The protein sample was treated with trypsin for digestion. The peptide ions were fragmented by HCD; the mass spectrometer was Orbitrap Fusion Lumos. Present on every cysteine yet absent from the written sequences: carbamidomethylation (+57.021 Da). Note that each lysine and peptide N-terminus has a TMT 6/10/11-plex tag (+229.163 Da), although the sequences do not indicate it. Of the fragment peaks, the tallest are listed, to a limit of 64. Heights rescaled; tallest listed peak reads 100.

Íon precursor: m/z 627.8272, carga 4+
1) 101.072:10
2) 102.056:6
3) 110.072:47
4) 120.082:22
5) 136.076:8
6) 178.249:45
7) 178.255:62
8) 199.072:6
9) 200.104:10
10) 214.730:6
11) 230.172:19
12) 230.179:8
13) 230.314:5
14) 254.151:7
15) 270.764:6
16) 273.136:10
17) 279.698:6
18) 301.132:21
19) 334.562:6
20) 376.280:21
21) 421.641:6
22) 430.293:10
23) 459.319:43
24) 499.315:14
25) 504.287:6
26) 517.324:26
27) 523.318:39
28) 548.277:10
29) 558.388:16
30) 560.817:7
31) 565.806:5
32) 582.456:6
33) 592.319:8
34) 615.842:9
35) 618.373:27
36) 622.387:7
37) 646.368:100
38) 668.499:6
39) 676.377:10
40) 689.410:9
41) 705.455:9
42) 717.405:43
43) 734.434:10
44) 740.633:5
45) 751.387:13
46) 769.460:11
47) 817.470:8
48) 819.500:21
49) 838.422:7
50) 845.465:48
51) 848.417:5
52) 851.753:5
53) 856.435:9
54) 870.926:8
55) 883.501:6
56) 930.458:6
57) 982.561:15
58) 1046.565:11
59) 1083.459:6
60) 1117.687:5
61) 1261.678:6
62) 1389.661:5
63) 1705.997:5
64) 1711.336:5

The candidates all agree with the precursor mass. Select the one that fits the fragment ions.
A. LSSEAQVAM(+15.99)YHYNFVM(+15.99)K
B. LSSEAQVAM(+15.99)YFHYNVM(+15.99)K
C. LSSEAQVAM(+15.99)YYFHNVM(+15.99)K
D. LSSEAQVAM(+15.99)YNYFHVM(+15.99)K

LSSEAQVAM(+15.99)YHYNFVM(+15.99)K, labeled A.

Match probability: 99%
Peak assignments: {"y1": 376.280, "y2": 523.318, "y3": 622.387, "y4": 769.460, "y5": 883.501, "y6": 1046.565, "y7++": 592.319, "b2": 430.293, "b3": 517.324, "b4": 646.368, "b5": 717.405, "b6": 845.465, "y2-CH4SO": 459.319, "y3-CH4SO": 558.388, "y4-CH4SO": 705.455, "y5-CH4SO": 819.500, "y6-CH4SO": 982.561, "b3-H2O": 499.315, "b10-CH4SO": 1261.678, "a4": 618.373, "a5": 689.410, "a6": 817.470, "internal AQ": 200.104, "internal YH-CO": 273.136, "internal YH": 301.132, "immonium Q": 101.072, "immonium E": 102.056, "immonium H": 110.072, "immonium F": 120.082, "immonium Y": 136.076, "tag ion": 230.172}